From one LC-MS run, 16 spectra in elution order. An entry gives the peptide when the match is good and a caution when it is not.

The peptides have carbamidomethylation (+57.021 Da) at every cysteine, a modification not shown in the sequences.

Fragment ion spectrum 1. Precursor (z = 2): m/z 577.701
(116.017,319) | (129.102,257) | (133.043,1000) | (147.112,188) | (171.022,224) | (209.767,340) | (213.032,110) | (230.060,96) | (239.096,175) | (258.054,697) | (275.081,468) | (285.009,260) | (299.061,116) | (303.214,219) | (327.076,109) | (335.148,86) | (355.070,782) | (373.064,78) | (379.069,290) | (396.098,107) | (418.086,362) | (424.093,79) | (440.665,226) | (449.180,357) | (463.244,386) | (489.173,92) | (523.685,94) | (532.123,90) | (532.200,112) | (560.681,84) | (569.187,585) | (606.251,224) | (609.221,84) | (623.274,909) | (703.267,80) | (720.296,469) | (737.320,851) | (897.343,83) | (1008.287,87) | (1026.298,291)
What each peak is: 129.102 y1-H2O+, 133.043 a1+, 147.112 y1+, 258.054 b2-NH3+, 275.081 b2+, 303.214 y2+, 418.086 b3-NH3+, 440.665 y6++, 463.244 y3+, 489.173 y7-NH3++, 532.123 b4+, 569.187 prec-NH3++, 606.251 y4-NH3+, 623.274 y4+, 703.267 y5-NH3+, 720.296 y5+, 1008.287 b7+
Proposed peptide: CNCN[Ammonia-loss]CCRK
Probability: 55%
Competing matches: CN[Ammonia-loss]CNCCRK, 15%
Observed mass: 1153.387 Da

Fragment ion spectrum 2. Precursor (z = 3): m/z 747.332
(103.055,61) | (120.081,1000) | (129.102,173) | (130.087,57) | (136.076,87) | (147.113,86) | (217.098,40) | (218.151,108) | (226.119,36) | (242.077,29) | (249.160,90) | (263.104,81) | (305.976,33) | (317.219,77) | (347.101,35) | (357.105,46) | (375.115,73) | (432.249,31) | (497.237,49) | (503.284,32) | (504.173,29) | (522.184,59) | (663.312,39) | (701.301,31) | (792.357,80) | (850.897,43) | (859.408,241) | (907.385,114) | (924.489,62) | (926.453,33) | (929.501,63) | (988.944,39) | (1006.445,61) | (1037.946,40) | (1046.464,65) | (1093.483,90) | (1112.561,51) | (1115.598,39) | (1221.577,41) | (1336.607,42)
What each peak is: 120.081 F immonium, 129.102 y1-H2O+, 130.087 y1-NH3+, 147.113 y1+, 218.151 y2+, 263.104 b2+, 317.219 y3+, 347.101 CAD internal, 375.115 DGSD internal, 432.249 y4+, 497.237 PNGLD internal, 503.284 y5+, 504.173 b5-H2O+, 522.184 b5+, 663.312 y6+, 792.357 y7+, 850.897 y16-NH3++, 859.408 y16++, 907.385 y8+, 988.944 y19++, 1006.445 y9+, 1037.946 b20-H2O++, 1046.464 y20++, 1093.483 y10+, 1221.577 y11+, 1336.607 y12+
Proposed peptide: FDGSDPNGLDKSVDECADVAK as its M+1 isotope
Probability: 99%
Calculated monoisotopic mass: 2237.9747 Da | Observed mass: 2238.974 Da (M+1 peak)

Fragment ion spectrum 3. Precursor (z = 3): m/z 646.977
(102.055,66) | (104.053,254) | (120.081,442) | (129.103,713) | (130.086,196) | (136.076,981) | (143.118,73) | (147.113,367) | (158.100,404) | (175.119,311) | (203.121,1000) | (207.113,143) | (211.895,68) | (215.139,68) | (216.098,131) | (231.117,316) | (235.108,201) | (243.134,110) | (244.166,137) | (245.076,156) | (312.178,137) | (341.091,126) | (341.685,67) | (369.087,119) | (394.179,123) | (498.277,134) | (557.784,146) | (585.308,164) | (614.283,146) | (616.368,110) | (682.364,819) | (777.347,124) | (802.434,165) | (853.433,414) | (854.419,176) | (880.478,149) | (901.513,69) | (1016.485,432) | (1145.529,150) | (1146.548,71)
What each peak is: 102.055 E immonium, 104.053 M immonium, 136.076 Y immonium, 175.119 y1+, 203.121 a2+, 207.113 YA-CO internal, 216.098 NT internal, 231.117 b2+, 235.108 YA internal, 312.178 y2+, 341.685 y6++, 394.179 b3+, 498.277 y4+, 585.308 y5+, 682.364 y6+, 853.433 y8+, 854.419 y15++, 1016.485 y9+, 1145.529 y10+
Proposed peptide: MVYALNTEYGNPSSVHR as its M+1 isotope
Probability: 99%
Calculated monoisotopic mass: 1936.9101 Da | Observed mass: 1937.909 Da (M+1 peak)

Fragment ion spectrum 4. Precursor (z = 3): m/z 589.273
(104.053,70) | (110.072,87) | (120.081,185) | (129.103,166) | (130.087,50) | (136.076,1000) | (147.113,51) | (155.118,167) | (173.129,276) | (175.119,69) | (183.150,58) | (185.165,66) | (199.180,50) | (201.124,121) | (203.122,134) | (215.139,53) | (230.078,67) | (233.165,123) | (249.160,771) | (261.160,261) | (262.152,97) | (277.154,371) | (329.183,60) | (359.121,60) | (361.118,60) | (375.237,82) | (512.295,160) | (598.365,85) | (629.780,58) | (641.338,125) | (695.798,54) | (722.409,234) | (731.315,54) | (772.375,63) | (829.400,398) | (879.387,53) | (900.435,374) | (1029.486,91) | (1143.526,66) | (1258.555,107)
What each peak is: 104.053 M immonium, 110.072 H immonium, 136.076 Y immonium, 173.129 LS-CO internal, 175.119 y1+, 201.124 LS internal, 230.078 DN internal, 249.160 a2+, 262.152 y2+, 277.154 b2+, 359.121 DNE internal, 361.118 MDN internal, 375.237 y3+, 512.295 y4+, 629.780 y11++, 641.338 y5+, 695.798 b12++, 772.375 y6+, 829.400 y7+, 900.435 y8+, 1029.486 y9+, 1143.526 y10+, 1258.555 y11+
Proposed peptide: YLVMDNEAGMEHLSR as its M+1 isotope
Probability: 99%
Calculated monoisotopic mass: 1763.7971 Da | Observed mass: 1764.797 Da (M+1 peak)

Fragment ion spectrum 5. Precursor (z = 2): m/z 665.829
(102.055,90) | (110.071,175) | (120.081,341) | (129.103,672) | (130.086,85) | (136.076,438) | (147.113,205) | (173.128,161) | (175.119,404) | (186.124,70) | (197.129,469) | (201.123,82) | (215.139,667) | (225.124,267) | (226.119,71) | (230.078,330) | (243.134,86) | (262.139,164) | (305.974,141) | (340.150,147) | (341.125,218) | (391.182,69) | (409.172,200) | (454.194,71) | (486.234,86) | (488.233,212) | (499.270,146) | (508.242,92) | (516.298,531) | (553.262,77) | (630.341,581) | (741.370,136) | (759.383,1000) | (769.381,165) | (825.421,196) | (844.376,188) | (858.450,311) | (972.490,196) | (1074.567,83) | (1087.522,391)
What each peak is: 102.055 a1+, 175.119 y1+, 215.139 a2+, 225.124 b2-H2O+, 230.078 DN internal, 243.134 b2+, 340.150 b3-H2O+, 454.194 b4-H2O+, 499.270 y4-NH3+, 516.298 y4+, 553.262 b5-H2O+, 630.341 y5+, 741.370 y6-H2O+, 759.383 y6+, 858.450 y7+, 972.490 y8+, 1087.522 y9+
Proposed peptide: ELDNVENPMIR as its M+1 isotope
Probability: 99%
Calculated monoisotopic mass: 1328.6395 Da | Observed mass: 1329.643 Da (M+1 peak)

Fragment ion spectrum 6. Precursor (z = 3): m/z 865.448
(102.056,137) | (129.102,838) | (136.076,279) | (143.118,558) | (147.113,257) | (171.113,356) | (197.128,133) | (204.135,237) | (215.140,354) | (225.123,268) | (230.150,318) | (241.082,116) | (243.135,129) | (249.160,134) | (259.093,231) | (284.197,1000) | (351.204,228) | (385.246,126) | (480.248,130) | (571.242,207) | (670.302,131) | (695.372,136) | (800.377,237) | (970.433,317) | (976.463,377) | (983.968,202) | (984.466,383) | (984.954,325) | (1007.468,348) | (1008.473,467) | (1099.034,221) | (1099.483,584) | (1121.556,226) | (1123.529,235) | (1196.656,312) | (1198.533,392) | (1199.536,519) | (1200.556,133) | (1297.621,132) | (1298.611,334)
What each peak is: 102.056 E immonium, 129.102 y1-H2O+, 143.118 a2+, 147.113 y1+, 171.113 b2+, 197.128 IT-H2O internal, 204.135 y2+, 215.140 IT internal, 230.150 TK internal, 284.197 b3+, 351.204 y3+, 480.248 y4+, 571.242 PESQE internal, 670.302 PESQEV internal, 695.372 y6+, 970.433 y8+, 983.968 y17++, 984.466 y17++ iso1, 1099.483 y9+, 1121.556 b20++, 1196.656 b11+, 1198.533 y10+, 1199.536 y10+ iso1, 1297.621 y11+
Proposed peptide: GIIITKPESQEVVVECN[Deamidated]SKEFGK as its M+2 isotope
Probability: 90%
Calculated monoisotopic mass: 2591.3153 Da | Observed mass: 2593.322 Da (M+2 peak)

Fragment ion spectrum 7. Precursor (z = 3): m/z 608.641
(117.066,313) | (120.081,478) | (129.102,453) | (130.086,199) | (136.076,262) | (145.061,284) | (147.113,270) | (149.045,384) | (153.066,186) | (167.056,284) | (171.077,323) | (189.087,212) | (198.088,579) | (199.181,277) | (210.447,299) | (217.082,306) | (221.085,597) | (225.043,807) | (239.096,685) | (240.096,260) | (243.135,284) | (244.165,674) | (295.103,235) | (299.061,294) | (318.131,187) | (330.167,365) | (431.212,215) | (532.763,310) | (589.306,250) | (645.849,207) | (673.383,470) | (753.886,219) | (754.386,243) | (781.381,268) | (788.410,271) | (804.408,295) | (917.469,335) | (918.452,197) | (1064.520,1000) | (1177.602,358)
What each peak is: 117.066 a2+, 120.081 F immonium, 129.102 y1-H2O+, 130.086 y1-NH3+, 145.061 b2+, 147.113 y1+, 171.077 TS-H2O internal, 189.087 TS internal, 198.088 b3-H2O+, 217.082 SE internal, 243.135 EL internal, 244.165 y2+, 318.131 TSE internal, 330.167 SEL internal, 431.212 TSEL internal, 532.763 y8++, 589.306 y9++, 645.849 y10++, 673.383 y5+, 753.886 y12++, 754.386 y12++ iso1, 788.410 y6+, 804.408 y13++, 1064.520 y8+, 1177.602 y9+
Proposed peptide: GSATSELIFEDCRIPK as its M+1 isotope
Probability: 99%
Calculated monoisotopic mass: 1821.8931 Da | Observed mass: 1822.901 Da (M+1 peak)

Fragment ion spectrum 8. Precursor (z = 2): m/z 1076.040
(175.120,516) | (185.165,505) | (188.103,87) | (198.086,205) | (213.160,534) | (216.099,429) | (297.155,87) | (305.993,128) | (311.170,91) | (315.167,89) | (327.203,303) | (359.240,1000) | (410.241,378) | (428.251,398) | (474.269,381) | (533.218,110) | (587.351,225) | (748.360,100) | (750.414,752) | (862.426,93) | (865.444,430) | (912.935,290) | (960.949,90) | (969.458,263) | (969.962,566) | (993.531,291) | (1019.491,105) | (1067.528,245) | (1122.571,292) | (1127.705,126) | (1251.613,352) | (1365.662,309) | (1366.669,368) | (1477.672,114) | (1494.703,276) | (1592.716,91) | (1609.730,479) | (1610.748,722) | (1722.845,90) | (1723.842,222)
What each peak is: 175.120 y1+, 185.165 a2+, 188.103 NT-CO internal, 198.086 NT-H2O internal, 213.160 b2+, 216.099 NT internal, 297.155 VNT-H2O internal, 315.167 VNT internal, 327.203 b3+, 359.240 y3+, 410.241 b4-H2O+, 428.251 b4+, 474.269 y4+, 587.351 y5+, 750.414 y6+, 865.444 y7+, 960.949 y16-NH3++, 969.458 y16++, 969.962 y16++ iso1, 993.531 y8+, 1122.571 y9+, 1251.613 y10+, 1365.662 y11+, 1366.669 y11+ iso1, 1477.672 y12-NH3+, 1494.703 y12+, 1592.716 y13-NH3+, 1609.730 y13+, 1722.845 y14+, 1723.842 y14+ iso1
Proposed peptide: IVNTLDENEEKDYLDALR as its M+1 isotope
Probability: 99%
Calculated monoisotopic mass: 2149.0539 Da | Observed mass: 2150.065 Da (M+1 peak)

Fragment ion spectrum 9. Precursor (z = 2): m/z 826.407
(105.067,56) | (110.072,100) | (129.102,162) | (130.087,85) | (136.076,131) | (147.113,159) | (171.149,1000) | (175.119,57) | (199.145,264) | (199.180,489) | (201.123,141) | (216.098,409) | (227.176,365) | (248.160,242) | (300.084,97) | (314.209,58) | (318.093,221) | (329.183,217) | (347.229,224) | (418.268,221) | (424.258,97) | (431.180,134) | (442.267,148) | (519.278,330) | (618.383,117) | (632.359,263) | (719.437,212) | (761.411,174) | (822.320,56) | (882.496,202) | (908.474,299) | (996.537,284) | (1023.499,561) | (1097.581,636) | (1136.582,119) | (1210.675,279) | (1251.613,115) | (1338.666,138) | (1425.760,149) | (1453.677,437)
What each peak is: 129.102 y1-H2O+, 130.087 y1-NH3+, 147.113 y1+, 171.149 a2+, 199.145 b2+, 201.123 TV internal, 300.084 N[Deamidated]SD-H2O internal, 318.093 N[Deamidated]SD internal, 347.229 y3+, 431.180 N[Deamidated]SDI internal, 519.278 y5+, 632.359 y6+, 761.411 y7+, 908.474 y8+, 1023.499 y9+, 1136.582 y10+, 1251.613 y11+, 1453.677 y13+
Proposed peptide: VVN[Deamidated]SDIDFEIGDTVK
Probability: 90%
Calculated monoisotopic mass: 1650.7988 Da | Observed mass: 1650.799 Da

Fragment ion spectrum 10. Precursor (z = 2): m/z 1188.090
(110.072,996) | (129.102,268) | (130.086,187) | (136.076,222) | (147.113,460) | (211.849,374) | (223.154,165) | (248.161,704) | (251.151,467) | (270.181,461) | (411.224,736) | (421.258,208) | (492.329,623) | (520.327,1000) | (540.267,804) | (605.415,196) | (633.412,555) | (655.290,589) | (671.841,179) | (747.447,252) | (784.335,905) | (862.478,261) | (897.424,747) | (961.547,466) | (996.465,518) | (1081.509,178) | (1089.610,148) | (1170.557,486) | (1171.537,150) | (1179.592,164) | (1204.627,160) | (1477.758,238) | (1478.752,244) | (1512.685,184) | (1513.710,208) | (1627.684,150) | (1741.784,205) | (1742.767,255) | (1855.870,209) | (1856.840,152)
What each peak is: 110.072 H immonium, 129.102 y1-H2O+, 130.086 y1-NH3+, 136.076 Y immonium, 147.113 y1+, 223.154 LH-CO internal, 248.161 y2+, 251.151 LH internal, 270.181 b3+, 411.224 y3+, 421.258 LGLH internal, 492.329 a5+, 520.327 b5+, 540.267 y4+, 605.415 a6+, 633.412 b6+, 655.290 y5+, 747.447 b7+, 784.335 y6+, 862.478 b8+, 897.424 y7+, 961.547 b9+, 996.465 y17++, 1081.509 y19++, 1089.610 b10+, 1170.557 y10+, 1204.627 b11+, 1477.758 b14+, 1478.752 b14+ iso1, 1512.685 y13+, 1741.784 y15+
Proposed peptide: VLGLHLNDVQDSSVIEDEYTK as its M+1 isotope
Probability: 99%
Calculated monoisotopic mass: 2373.1700 Da | Observed mass: 2374.165 Da (M+1 peak)

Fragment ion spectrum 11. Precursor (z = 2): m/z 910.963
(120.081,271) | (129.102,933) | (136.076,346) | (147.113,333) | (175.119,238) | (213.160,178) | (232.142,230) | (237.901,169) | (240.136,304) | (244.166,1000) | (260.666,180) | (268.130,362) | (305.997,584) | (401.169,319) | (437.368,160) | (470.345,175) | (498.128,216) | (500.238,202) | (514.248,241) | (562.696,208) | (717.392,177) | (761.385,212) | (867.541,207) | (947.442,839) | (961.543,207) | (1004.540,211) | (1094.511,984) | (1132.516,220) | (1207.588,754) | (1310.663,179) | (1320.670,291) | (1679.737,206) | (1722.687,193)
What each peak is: 120.081 F immonium, 129.102 a2+, 175.119 y1+, 213.160 VI internal, 401.169 b4+, 500.238 b5+, 761.385 y7+, 947.442 y9+, 1094.511 y10+, 1207.588 y11+, 1320.670 y12+
Proposed peptide: VGDEVILFGEGEVTAER as its M+1 isotope
Probability: 90%
Calculated monoisotopic mass: 1818.9000 Da | Observed mass: 1819.911 Da (M+1 peak)

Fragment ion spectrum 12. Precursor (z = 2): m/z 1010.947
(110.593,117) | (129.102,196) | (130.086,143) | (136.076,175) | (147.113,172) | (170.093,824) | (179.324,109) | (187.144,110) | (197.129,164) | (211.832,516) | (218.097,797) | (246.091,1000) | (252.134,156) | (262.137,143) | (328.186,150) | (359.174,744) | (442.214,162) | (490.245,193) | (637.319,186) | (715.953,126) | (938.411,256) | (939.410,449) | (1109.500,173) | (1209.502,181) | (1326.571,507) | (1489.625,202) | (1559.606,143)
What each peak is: 129.102 y1-H2O+, 130.086 y1-NH3+, 136.076 Y immonium, 147.113 y1+, 218.097 a2+, 246.091 b2+, 262.137 y2+, 359.174 b3+, 442.214 b4-H2O+, 490.245 y4+, 637.319 y5+, 938.411 y8+, 939.410 y8+ iso1
Proposed peptide: NMITAYGCGIGEDFDIDK as its M+2 isotope
Probability: 90%
Calculated monoisotopic mass: 2017.8761 Da | Observed mass: 2019.879 Da (M+2 peak)

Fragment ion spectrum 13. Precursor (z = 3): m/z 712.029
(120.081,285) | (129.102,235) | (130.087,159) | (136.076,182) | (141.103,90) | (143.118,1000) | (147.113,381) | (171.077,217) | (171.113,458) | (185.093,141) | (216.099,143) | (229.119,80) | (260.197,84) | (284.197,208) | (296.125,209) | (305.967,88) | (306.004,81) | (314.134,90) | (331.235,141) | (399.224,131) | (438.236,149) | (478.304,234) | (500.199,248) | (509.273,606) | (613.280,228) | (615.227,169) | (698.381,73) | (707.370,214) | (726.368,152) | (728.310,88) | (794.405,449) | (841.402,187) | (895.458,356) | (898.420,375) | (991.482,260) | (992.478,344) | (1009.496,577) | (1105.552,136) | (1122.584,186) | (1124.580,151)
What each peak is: 120.081 F immonium, 129.102 y1-H2O+, 130.087 y1-NH3+, 143.118 a2+, 147.113 y1+, 171.113 b2+, 185.093 PS internal, 216.099 NT internal, 229.119 LD internal, 260.197 y2+, 284.197 b3+, 296.125 PSE-H2O internal, 314.134 PSE internal, 331.235 y3+, 399.224 b4+, 478.304 y4+, 500.199 PSEGE internal, 613.280 PSEGEL internal, 707.370 y6+, 794.405 y7+, 895.458 y8+, 898.420 b9+, 991.482 y9-H2O+, 992.478 y9-NH3+, 1009.496 y9+, 1105.552 y10-NH3+, 1122.584 y10+, 1124.580 b11+
Proposed peptide: GLLDPSEGELINTSNDFAIK as its M+1 isotope
Probability: 75%
Competing matches: GLLDPSEGELINTSNDFALK as its M+1 isotope, 25%
Observed mass: 2133.065 Da (M+1 peak)

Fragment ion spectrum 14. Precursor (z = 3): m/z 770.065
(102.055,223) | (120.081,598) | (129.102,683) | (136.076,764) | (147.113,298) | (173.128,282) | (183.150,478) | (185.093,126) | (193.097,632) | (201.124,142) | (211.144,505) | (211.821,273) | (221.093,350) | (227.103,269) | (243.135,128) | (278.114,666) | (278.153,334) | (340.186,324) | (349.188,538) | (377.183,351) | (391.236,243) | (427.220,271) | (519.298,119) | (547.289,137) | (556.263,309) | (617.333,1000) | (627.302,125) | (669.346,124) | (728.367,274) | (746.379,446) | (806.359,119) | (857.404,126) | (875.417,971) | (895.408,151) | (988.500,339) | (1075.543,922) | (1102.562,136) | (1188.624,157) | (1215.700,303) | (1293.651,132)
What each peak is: 102.055 E immonium, 129.102 y1-H2O+, 136.076 Y immonium, 147.113 y1+, 173.128 SL-CO internal, 185.093 AP[Oxidation] internal, 193.097 a2+, 201.124 SL internal, 221.093 b2+, 227.103 EP internal, 243.135 LE internal, 278.114 b3+, 278.153 y2+, 340.186 PEI internal, 349.188 a4+, 377.183 b4+, 391.236 y3+, 547.289 b6+, 617.333 y5+, 728.367 y6-H2O+, 746.379 y6+, 857.404 y7-H2O+, 875.417 y7+, 988.500 y8+, 1075.543 y9+, 1188.624 y10+
Proposed peptide: GYGVVAP[Oxidation]SLEELSLEEPEIMK as its M+2 isotope
Probability: 60%
Observed mass: 2307.173 Da (M+2 peak)

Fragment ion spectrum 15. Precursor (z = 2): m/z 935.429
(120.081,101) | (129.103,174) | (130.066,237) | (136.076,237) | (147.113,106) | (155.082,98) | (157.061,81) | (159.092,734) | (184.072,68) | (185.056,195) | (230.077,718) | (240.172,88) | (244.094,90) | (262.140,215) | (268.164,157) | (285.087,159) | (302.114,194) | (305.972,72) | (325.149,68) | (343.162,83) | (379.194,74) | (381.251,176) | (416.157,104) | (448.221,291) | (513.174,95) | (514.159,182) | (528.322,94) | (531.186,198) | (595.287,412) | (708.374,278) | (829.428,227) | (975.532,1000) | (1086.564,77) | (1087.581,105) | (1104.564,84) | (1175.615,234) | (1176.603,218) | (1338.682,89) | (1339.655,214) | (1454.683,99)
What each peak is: 120.081 F immonium, 129.103 y1-H2O+, 136.076 Y immonium, 147.113 y1+, 155.082 PG internal, 159.092 W immonium, 230.077 b2+, 262.140 y2+, 268.164 PGI internal, 302.114 N[Deamidated]W internal, 381.251 PGIL internal, 416.157 b3+, 448.221 y3+, 513.174 b4-H2O+, 514.159 b4-NH3+, 528.322 PGILF internal, 531.186 b4+, 595.287 y4+, 708.374 y5+, 975.532 y8+, 1086.564 y9-H2O+, 1104.564 y9+, 1175.615 y10+, 1338.682 y11+
Proposed peptide: NN[Deamidated]WDYAEPGILFWDK as its M+1 isotope
Probability: 65%
Competing matches: N[Deamidated]NWDYAEPGILFWDK as its M+1 isotope, 25%
Observed mass: 1868.843 Da (M+1 peak)

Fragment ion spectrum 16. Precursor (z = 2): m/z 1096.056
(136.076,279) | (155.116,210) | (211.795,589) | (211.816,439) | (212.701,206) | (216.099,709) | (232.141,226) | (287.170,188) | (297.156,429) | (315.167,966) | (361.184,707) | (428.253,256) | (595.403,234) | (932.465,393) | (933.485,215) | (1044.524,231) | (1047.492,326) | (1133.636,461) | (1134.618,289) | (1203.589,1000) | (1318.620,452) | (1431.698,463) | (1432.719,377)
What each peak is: 216.099 b2+, 287.170 a3+, 297.156 b3-H2O+, 315.167 b3+, 361.184 y3+, 428.253 b4+, 932.465 y8+, 1047.492 y9+, 1203.589 y11+, 1318.620 y12+, 1431.698 y13+
Proposed peptide: NTVIMSLLN[Deamidated]GVDSEEIIGER as its M+1 isotope
Probability: 90%
Calculated monoisotopic mass: 2189.0886 Da | Observed mass: 2190.097 Da (M+1 peak)

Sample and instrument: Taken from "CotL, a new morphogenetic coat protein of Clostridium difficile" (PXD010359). The material is from Clostridioides difficile 630. The study characterises CotL, a spore coat protein of Clostridioides difficile needed for assembly of the spore coat and exosporium. Shotgun proteomics of purified spores was used to identify spore proteins. Only one run, from strain 630 spores, is deposited here. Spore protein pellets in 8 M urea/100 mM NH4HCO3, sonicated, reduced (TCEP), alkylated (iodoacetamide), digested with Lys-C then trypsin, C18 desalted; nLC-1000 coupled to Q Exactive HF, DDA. Sample details: strain: 630; material: spores; extract: total spore proteins, urea 8 M. Proteolysis: trypsin. Mass spectrometer Q Exactive HF, fragmentation HCD.